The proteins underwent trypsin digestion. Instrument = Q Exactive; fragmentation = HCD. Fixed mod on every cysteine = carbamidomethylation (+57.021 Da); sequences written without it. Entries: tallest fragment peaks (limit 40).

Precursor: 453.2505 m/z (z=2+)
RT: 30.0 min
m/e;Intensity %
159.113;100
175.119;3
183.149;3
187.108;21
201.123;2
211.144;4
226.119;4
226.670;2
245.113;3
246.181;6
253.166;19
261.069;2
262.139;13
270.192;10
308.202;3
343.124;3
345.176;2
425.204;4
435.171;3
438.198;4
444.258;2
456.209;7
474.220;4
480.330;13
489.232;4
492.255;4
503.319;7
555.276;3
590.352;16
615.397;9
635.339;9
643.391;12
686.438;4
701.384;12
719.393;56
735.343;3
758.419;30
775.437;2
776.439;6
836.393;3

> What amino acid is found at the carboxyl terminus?
It is lysine (K).

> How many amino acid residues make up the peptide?
9 residues long.

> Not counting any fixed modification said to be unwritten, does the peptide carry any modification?
No modification to report.

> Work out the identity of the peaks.
y2 +VK	246.181
y5 +GSL	503.319
y6 +S	590.352
y7 +E	719.393
b2 +SV	187.108
y7-H2O	701.384
a2	159.113
internal-SL	201.123
internal-SGSL	345.176

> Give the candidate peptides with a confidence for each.
SVESGSLVK, near certain
Probably co-isolated: LRPLYDK [z=2] - y2 262.139, b2 270.192, y3 425.204, b4 480.330, y5 635.339, b5 643.391, b6 758.419